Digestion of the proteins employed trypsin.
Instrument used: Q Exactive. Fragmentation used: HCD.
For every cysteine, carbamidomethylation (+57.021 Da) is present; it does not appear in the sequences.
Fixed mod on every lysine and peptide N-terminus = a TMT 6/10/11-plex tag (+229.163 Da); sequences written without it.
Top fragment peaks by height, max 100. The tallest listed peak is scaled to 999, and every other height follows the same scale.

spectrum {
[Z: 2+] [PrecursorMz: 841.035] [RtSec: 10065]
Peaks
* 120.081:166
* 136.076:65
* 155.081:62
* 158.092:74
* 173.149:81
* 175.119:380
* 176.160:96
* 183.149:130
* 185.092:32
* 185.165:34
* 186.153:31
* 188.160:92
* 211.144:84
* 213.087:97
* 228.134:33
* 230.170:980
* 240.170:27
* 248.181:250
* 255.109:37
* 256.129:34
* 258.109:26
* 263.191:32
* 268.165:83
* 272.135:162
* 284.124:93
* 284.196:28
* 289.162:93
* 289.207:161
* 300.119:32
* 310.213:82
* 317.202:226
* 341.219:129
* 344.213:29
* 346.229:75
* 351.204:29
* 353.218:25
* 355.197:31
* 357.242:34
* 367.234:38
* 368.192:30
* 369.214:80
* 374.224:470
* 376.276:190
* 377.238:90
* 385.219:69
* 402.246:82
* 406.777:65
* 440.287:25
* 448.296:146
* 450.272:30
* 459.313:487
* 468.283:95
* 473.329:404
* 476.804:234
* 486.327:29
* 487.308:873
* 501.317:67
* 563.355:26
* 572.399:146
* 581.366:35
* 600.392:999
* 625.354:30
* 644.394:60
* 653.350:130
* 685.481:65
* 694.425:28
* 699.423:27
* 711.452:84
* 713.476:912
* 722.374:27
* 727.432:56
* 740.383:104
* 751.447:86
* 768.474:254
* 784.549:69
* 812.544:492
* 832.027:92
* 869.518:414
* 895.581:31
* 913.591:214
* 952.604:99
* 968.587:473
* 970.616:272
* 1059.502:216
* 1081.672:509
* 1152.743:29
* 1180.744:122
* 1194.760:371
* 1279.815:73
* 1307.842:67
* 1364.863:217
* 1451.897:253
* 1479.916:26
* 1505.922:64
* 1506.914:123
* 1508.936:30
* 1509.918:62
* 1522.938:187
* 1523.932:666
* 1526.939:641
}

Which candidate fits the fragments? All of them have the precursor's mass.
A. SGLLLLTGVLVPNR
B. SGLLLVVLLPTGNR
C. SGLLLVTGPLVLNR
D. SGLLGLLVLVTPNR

Candidate C, SGLLLVTGPLVLNR.

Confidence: 99%
Explained peaks:
* 600.392 = b4
* 230.170 = intact tag
* 713.476 = b5
* 487.308 = b3
* 1081.672 = y10
* 812.544 = b6
* 459.313 = a3
* 968.587 = y9
* 374.224 = b2
* 869.518 = y8
* 175.119 = y1
* 1194.760 = y11
* 970.616 = b8
* 768.474 = y7
* 317.202 = b1
* 1364.863 = y13
* 913.591 = b7
* 272.135 = y2-NH3
* 289.207 = a1
* 572.399 = a4
* 183.149 = internal-PL-CO
* 1180.744 = b10
* 952.604 = b8-H2O
* 289.162 = y2
* 832.027 = precursor-H2O++
* 751.447 = y7-NH3
* 711.452 = y6
* 211.144 = internal-PL
* 268.165 = internal-GPL
* 402.246 = y3
* 310.213 = internal-PLV
* 369.214 = internal-TGPL
* 346.229 = a2
* 158.092 = y1-NH3
* 1279.815 = b11
* 385.219 = y3-NH3
* 784.549 = a6
* 1307.842 = y12
* 501.317 = y4
* 685.481 = a5
* 155.081 = internal-GP
* 367.234 = internal-GPLV
* 256.129 = internal-TGP
* 228.134 = internal-LN
* 895.581 = b7-H2O
* 355.197 = internal-VTGP
* 694.425 = y6-NH3
* 284.196 = internal-GLL
* 440.287 = internal-LVLN